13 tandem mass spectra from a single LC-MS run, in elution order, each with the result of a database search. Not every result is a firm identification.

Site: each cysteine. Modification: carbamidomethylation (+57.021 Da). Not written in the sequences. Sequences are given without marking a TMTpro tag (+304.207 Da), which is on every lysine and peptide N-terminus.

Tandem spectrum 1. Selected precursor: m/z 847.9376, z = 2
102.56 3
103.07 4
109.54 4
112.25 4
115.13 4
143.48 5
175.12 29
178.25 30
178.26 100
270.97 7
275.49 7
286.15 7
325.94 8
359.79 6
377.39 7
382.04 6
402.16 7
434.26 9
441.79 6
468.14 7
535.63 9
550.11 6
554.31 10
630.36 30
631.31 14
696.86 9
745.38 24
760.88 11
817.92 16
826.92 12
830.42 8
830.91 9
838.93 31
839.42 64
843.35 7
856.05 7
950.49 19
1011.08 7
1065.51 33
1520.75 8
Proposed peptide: EGSRTDDEVVQR
How sure: good, 90%
Next best: none
PTMs: only the fixed ones; Share of listed intensity explained: 49%; Bond coverage: 5 of 11; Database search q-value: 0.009; Species: Mus musculus; Order not fixed by the main ion series: G2-D6, E8-V10
Explained peaks: 839.42 = precursor-NH3²⁺, 1065.51 = b7, 838.93 = precursor-H2O²⁺, 630.36 = y5, 175.12 = y1, 745.38 = y6, 950.49 = b6, 631.31 = y11²⁺, 760.88 = b11²⁺, 434.26 = b1, 696.86 = b10²⁺, 1520.75 = b11, 286.15 = y2-NH3

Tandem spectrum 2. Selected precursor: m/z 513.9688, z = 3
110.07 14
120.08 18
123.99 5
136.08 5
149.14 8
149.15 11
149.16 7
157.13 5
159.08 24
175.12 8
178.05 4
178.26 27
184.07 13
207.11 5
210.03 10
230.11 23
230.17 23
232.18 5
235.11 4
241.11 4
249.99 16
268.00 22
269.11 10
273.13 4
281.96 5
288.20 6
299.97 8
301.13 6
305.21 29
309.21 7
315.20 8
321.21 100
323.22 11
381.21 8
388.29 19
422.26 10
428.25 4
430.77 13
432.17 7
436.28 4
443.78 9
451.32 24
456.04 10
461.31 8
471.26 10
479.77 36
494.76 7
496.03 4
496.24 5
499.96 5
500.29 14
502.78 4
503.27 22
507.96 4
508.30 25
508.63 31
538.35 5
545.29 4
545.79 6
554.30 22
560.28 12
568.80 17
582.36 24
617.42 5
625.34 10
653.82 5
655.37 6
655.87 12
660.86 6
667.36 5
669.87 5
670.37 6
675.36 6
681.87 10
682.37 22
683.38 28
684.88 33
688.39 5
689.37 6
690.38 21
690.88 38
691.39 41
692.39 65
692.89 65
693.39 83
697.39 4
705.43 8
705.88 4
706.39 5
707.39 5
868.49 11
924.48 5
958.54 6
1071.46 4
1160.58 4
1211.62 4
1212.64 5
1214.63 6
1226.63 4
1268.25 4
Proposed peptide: RRPEDMK
How sure: fair, 80%
Next best: none
Explained peaks: 479.77 = b5²⁺, 508.63 = precursor-NH3³⁺+i, 305.21 = intact tag, 508.30 = precursor-NH3³⁺, 582.36 = y2, 451.32 = y1, 471.26 = b5-NH3²⁺, 422.26 = b4²⁺, 309.21 = b2²⁺, 958.54 = b5, 617.42 = b2, 545.29 = b6²⁺, 697.39 = y3, 507.96 = precursor-H2O³⁺

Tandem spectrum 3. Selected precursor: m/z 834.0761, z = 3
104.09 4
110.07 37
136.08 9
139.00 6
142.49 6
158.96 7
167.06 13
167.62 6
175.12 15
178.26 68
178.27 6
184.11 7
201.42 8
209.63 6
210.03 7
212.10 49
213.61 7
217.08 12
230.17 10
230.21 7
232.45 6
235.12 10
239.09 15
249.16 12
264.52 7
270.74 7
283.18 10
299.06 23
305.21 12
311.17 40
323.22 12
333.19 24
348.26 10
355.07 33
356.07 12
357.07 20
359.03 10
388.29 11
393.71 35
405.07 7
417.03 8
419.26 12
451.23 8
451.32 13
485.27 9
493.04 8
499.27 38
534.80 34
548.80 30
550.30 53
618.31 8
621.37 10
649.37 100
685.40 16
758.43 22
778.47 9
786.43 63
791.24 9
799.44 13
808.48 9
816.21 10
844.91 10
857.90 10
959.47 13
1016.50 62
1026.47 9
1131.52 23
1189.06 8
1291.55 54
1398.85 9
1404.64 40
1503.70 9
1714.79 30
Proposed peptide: NMVHPNVICDGCNGPVVGTR
How sure: firm, 99%
Next best: none
PTMs: only the fixed ones; Share of listed intensity explained: 61%; Bond coverage: 14 of 19; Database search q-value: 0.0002; Species: Mus musculus; Order not fixed by the main ion series: P5-N6, G14-V17, G18-T19
Explained peaks: 649.37 = b3, 786.43 = b4, 1016.50 = y10, 1291.55 = y12, 550.30 = b2, 212.10 = int(PN), 311.17 = int(PNV), 1404.64 = y13, 499.27 = b6²⁺, 110.07 = immonium H, 393.71 = b4²⁺, 548.80 = b7²⁺, 1714.79 = y16, 333.19 = y3, 1131.52 = y11, 758.43 = a4, 685.40 = y7, 175.12 = y1, 959.47 = y9, 799.44 = y8, 419.26 = b1, 305.21 = intact tag, 857.90 = y16²⁺, 235.12 = int(HP), 621.37 = a3, 1503.70 = y14, 1026.47 = b16-NH3²⁺, 184.11 = int(PN-CO)

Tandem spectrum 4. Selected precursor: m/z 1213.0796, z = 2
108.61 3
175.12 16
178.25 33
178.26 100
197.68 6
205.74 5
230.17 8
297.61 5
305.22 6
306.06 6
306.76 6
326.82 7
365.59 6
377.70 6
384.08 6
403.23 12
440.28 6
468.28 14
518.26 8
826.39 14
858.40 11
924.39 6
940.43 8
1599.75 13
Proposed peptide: YENDGGVSEAIQPENDIDR
How sure: good, 90%
Next best: none
PTMs: only the fixed ones; Share of listed intensity explained: 35%; Bond coverage: 7 of 18; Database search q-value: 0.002; Species: Mus musculus; Order not fixed by the main ion series: E2-D4, V7-Q12, P13-N15, I17-D18
Explained peaks: 175.12 = y1, 826.39 = b4, 468.28 = b1, 1599.75 = y15, 403.23 = y3, 858.40 = y7, 940.43 = b6, 518.26 = y4, 305.22 = intact tag, 440.28 = a1

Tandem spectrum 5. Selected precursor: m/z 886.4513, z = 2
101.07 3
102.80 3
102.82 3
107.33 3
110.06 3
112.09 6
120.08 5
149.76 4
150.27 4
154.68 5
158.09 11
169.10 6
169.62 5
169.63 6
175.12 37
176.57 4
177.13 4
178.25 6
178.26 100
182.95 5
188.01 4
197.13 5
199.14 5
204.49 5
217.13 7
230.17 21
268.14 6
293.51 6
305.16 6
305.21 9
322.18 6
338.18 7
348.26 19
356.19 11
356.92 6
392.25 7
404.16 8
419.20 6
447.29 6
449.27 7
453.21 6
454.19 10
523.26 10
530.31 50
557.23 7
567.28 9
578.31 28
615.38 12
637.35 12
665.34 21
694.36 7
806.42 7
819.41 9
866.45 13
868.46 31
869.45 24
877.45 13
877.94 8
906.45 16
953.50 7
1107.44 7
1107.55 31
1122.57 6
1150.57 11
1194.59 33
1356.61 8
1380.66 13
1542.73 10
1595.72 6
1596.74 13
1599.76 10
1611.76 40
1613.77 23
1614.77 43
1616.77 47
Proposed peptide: SGESPGSPFVSNFR
How sure: firm, 99%
Next best: none
PTMs: only the fixed ones; Share of listed intensity explained: 32%; Bond coverage: 10 of 13; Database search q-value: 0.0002; Order not fixed by the main ion series: P5-G6, P8-F9, S11-N12
Explained peaks: 175.12 = y1, 1194.59 = y11, 1107.55 = y10, 578.31 = b3, 665.34 = b4, 906.45 = b7, 877.45 = precursor-H2O²⁺, 866.45 = y7, 1380.66 = y13, 637.35 = a4, 1150.57 = b9, 158.09 = y1-NH3, 523.26 = y4, 819.41 = b6, 305.21 = intact tag, 877.94 = precursor-NH3²⁺, 449.27 = b2, 392.25 = b1, 419.20 = y3-NH3, 305.16 = y2-NH3, 112.09 = immonium R-NH3, 322.18 = y2, 120.08 = immonium F

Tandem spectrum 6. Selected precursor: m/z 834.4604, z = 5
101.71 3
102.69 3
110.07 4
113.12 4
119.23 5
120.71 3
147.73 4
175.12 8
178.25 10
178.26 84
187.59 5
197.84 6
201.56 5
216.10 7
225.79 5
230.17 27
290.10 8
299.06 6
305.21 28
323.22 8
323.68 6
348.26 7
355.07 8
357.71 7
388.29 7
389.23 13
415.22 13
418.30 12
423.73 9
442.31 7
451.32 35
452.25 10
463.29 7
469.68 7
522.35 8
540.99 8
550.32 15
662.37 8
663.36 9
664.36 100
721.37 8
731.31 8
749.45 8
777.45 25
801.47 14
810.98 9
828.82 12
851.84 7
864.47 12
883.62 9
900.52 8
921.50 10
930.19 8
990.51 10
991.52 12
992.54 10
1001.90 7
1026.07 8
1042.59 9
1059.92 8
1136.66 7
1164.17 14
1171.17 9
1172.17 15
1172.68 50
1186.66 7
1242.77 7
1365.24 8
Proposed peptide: TGSNISGASSDVSLDEQYKHQLEETKK
How sure: firm, 99%
Next best: none
PTMs: only the fixed ones; Share of listed intensity explained: 46%; Bond coverage: 13 of 26; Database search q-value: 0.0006; Species: Mus musculus; Order not fixed by the main ion series: T1-G2, S9-V12, S13-E16, Q17-K19, H20-L22, E23-T25
Explained peaks: 664.36 = b4, 1172.68 = y11²⁺, 451.32 = y1, 305.21 = intact tag, 777.45 = b5, 550.32 = b3, 1164.17 = y11-NH3²⁺, 415.22 = int(DVSL), 864.47 = b6, 992.54 = b8, 921.50 = b7, 883.62 = y2, 810.98 = y8²⁺, 930.19 = y15³⁺, 540.99 = y8³⁺, 749.45 = a5, 290.10 = int(SSD), 463.29 = b2, 1242.77 = y5, 442.31 = y2²⁺, 216.10 = int(SGA), 110.07 = immonium H

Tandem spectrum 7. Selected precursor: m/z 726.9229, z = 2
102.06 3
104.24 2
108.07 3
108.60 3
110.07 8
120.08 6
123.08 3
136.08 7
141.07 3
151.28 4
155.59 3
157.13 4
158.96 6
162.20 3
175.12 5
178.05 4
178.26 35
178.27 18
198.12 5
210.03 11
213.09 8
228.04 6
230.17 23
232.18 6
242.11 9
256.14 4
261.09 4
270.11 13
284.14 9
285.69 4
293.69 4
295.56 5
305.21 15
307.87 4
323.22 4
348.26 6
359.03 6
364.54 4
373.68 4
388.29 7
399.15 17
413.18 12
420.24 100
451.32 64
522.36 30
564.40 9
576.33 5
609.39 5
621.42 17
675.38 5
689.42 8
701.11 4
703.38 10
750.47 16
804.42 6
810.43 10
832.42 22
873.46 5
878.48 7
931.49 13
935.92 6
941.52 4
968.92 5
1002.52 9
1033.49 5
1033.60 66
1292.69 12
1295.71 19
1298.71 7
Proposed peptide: DPWEVAK
How sure: firm, 98%
Next best: none
PTMs: only the fixed ones; Share of listed intensity explained: 52%; Bond coverage: 5 of 6; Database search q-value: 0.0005; Species: Mus musculus; Order not fixed by the main ion series: P2-W3
Explained peaks: 420.24 = b1, 1033.60 = y6, 451.32 = y1, 522.36 = y2, 832.42 = b4, 621.42 = y3, 750.47 = y4, 305.21 = intact tag, 931.49 = b5, 413.18 = int(PWE), 703.38 = b3, 284.14 = int(PW), 1002.52 = b6, 804.42 = a4, 675.38 = a3, 256.14 = int(PW-CO), 102.06 = immonium E

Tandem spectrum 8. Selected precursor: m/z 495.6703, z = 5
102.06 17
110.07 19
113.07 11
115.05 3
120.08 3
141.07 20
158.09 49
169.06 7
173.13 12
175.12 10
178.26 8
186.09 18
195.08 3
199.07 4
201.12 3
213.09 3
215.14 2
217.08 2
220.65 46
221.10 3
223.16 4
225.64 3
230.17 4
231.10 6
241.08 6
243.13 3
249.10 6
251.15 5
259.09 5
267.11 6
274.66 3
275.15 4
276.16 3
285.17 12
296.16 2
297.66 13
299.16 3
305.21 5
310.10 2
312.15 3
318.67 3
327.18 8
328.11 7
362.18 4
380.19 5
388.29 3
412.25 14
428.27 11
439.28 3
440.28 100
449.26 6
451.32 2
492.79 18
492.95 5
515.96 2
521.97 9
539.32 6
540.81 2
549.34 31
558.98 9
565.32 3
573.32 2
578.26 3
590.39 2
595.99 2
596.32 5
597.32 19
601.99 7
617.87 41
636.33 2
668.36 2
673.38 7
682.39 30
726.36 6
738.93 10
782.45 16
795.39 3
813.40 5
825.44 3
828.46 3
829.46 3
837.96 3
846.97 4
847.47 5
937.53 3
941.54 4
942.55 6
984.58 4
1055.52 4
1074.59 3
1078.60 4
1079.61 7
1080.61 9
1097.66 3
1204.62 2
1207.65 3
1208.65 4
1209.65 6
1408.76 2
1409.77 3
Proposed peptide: NAYEESLEHLETFKR
How sure: firm, 99%
Next best: none
PTMs: only the fixed ones; Share of listed intensity explained: 39%; Bond coverage: 9 of 14; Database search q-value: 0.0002; Order not fixed by the main ion series: N1-E4, T12-K14
Explained peaks: 158.09 = y1-NH3, 617.87 = y7²⁺, 549.34 = y6²⁺, 682.39 = y8²⁺, 110.07 = immonium H, 492.79 = y5²⁺, 102.06 = immonium E, 782.45 = y10²⁺, 412.25 = y7³⁺, 428.27 = y4²⁺, 175.12 = y1, 738.93 = y9²⁺, 521.97 = y10³⁺, 673.38 = y8-H2O²⁺, 305.21 = intact tag, 492.95 = y9³⁺, 847.47 = y11²⁺+i, 380.19 = int(LEH), 846.97 = y11²⁺, 984.58 = y5, 362.18 = int(LEH-H2O), 1097.66 = y6, 120.08 = immonium F, 837.96 = y11-H2O²⁺, 825.44 = precursor³⁺, 590.39 = y2-NH3, 636.33 = b3-NH3

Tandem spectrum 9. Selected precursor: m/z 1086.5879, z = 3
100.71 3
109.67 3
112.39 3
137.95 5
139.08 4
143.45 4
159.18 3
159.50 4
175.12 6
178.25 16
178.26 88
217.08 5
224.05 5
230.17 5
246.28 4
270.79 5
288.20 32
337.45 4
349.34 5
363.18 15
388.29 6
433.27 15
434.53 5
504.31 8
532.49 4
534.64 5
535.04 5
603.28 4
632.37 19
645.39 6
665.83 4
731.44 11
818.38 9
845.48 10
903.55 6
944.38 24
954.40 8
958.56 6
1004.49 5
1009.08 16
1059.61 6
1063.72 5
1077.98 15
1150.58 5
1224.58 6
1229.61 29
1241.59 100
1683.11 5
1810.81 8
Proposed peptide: QAQVNLTVVDKPDPPAGTPCASDIR
How sure: good, 90%
Next best: none
PTMs: only the fixed ones; Share of listed intensity explained: 44%; Bond coverage: 11 of 24; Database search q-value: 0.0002; Species: Mus musculus; Order not fixed by the main ion series: V8-D13, P14-T18, P19-D23
Explained peaks: 1241.59 = y12, 288.20 = y2, 632.37 = b3, 1009.08 = b13²⁺, 433.27 = b1, 731.44 = b4, 845.48 = b5, 818.38 = y7, 504.31 = b2, 958.56 = b6, 1224.58 = y12-NH3, 645.39 = int(DKP), 175.12 = y1, 1059.61 = b7

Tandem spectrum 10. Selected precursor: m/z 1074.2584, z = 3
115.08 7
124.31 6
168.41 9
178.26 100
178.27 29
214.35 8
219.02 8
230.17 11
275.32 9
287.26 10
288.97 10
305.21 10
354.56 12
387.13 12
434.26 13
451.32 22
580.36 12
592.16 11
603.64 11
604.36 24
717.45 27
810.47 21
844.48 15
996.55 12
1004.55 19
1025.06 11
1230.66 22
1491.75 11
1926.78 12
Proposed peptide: ELGLPSGKNDEIEPAAFTYEK
How sure: good, 90%
Next best: none
PTMs: only the fixed ones; Share of listed intensity explained: 34%; Bond coverage: 8 of 20; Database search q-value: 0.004; Species: Mus musculus; Order not fixed by the main ion series: L2-G3, P5-D10, E11-E13, P14-F17, T18-Y19
Explained peaks: 717.45 = b4, 604.36 = b3, 1230.66 = y8, 451.32 = y1, 810.47 = b10²⁺, 844.48 = y4, 434.26 = b1, 580.36 = y2, 305.21 = intact tag

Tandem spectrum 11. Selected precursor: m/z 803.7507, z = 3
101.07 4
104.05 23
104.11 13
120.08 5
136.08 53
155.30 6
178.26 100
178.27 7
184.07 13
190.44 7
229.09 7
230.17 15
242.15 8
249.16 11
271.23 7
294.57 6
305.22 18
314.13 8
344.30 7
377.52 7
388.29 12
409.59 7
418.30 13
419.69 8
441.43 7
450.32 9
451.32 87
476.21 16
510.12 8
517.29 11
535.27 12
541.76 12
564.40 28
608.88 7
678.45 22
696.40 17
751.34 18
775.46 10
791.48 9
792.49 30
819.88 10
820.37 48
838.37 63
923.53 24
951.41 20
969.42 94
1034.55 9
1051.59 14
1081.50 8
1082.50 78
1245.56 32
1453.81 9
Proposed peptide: DDSESMLYLQMNNLK
How sure: firm, 99%
Next best: none
PTMs: only the fixed ones; Share of listed intensity explained: 64%; Bond coverage: 12 of 14; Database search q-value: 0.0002; Order not fixed by the main ion series: D1-D2, S3-E4
Explained peaks: 969.42 = b6, 451.32 = y1, 1082.50 = b7, 838.37 = b5, 136.08 = immonium Y, 820.37 = b5-H2O, 1245.56 = b8, 792.49 = y4, 564.40 = y2, 923.53 = y5, 104.05 = immonium M, 678.45 = y3, 951.41 = b6-H2O, 751.34 = b4, 305.22 = intact tag, 1051.59 = y6, 535.27 = b2, 775.46 = y4-NH3, 242.15 = int(LQ), 229.09 = int(NN), 101.07 = immonium Q

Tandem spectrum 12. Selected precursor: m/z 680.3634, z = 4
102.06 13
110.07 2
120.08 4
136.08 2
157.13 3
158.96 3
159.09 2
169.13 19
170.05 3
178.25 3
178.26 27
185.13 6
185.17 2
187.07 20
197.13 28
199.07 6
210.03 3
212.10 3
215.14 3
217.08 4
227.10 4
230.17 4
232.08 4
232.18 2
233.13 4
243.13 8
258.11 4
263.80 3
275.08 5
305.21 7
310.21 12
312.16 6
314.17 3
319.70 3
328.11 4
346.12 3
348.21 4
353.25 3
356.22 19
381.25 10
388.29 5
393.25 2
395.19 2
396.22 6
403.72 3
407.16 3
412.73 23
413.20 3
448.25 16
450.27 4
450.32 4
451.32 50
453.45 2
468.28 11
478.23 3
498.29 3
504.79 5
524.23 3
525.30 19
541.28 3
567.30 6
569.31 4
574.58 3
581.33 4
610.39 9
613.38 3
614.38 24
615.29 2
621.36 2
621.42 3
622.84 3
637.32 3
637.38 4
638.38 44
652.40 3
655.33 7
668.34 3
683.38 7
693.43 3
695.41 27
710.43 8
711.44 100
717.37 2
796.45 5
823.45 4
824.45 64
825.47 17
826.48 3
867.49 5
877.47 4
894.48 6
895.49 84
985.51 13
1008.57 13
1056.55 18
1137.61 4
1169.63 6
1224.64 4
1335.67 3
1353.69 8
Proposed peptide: YGIGEALESEPVIACNPYK
How sure: firm, 99%
Next best: none
PTMs: only the fixed ones; Share of listed intensity explained: 75%; Bond coverage: 16 of 18; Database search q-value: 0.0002; Species: Mus musculus; Order not fixed by the main ion series: P11-V12, C15-N16
Explained peaks: 711.44 = y3, 895.49 = b6, 824.45 = b5, 451.32 = y1, 638.38 = b3, 197.13 = int(PV), 695.41 = b4, 614.38 = y2, 187.07 = int(GE), 169.13 = int(PV-CO), 356.22 = y3²⁺, 525.30 = b2, 1056.55 = y6, 1008.57 = b7, 985.51 = y5, 102.06 = immonium E, 310.21 = int(PVI), 468.28 = b1, 381.25 = int(PVIA), 610.39 = a3, 243.13 = int(LE), 1353.69 = b10, 305.21 = intact tag, 655.33 = int(PVIACN), 683.38 = y9²⁺, 1169.63 = y7, 199.07 = int(ES-H2O), 185.13 = int(AL), 275.08 = int(CN), 796.45 = a5, 867.49 = a6, 1137.61 = b8, 877.47 = b6-H2O, 258.11 = int(GEA), 217.08 = int(ES), 1224.64 = b9, 227.10 = int(EP), 232.08 = int(AC), 157.13 = int(AL-CO), 413.20 = int(SEPV), 215.14 = int(LE-CO), 1335.67 = b10-H2O, 541.28 = int(PVIAC), 693.43 = y3-H2O, 346.12 = int(ACN), 212.10 = int(NP), 314.17 = int(EAL), 136.08 = immonium Y

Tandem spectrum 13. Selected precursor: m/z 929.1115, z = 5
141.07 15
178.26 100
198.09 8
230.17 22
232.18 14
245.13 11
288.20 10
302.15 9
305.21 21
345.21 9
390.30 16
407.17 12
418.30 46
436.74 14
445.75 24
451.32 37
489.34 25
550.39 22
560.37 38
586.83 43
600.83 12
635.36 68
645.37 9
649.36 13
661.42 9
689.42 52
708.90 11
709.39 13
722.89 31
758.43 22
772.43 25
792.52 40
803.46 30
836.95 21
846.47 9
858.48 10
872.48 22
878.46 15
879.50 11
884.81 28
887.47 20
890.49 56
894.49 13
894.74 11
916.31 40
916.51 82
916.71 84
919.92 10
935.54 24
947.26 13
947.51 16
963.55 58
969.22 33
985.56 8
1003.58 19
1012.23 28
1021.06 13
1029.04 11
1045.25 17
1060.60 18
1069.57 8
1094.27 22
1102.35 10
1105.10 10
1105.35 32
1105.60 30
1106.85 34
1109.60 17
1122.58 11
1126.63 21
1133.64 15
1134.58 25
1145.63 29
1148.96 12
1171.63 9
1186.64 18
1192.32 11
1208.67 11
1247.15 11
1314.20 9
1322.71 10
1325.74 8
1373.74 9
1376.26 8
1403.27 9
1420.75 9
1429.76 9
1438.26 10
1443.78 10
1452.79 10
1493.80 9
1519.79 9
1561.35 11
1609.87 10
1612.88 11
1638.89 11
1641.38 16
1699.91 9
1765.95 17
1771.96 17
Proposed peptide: IAAENSIGM[+15.9949]GPFVETPNALVIRDPITVPERPEDLEVK
How sure: firm, 99%
Next best: none
PTMs: oxidation on M9; Share of listed intensity explained: 47%; Bond coverage: 24 of 36; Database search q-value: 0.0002; Species: Mus musculus; Order not fixed by the main ion series: P16-R22, P24-I25, T26-V27, P28-E29, P31-D33, L34-E35
Explained peaks: 916.71 = precursor-CH4SO⁵⁺+2i, 916.51 = precursor-CH4SO⁵⁺+i, 963.55 = y14²⁺, 890.49 = b6, 689.42 = b4, 418.30 = b1, 792.52 = y4, 916.31 = precursor-CH4SO⁵⁺, 560.37 = b3, 451.32 = y1, 969.22 = y23³⁺, 803.46 = b5, 1145.63 = y28³⁺, 1012.23 = y24³⁺, 489.34 = b2, 935.54 = y22³⁺, 872.48 = b6-H2O, 550.39 = y2, 758.43 = y10²⁺, 1094.27 = y26³⁺, 1126.63 = y27³⁺, 305.21 = intact tag, 1003.58 = b7, 1060.60 = b8, 1045.25 = y25³⁺, 390.30 = a1, 1133.64 = y7, 1021.06 = y15²⁺, 858.48 = y12²⁺, 645.37 = y8²⁺, 302.15 = int(GPF), 661.42 = y3-H2O, 985.56 = b7-H2O

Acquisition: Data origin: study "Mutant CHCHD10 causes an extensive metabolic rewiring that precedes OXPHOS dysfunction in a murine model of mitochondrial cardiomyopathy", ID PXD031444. Source organism: Mus musculus. Conditions of this sample: material: heart. Protease used: trypsin. These are HCD spectra acquired on Orbitrap Fusion Lumos.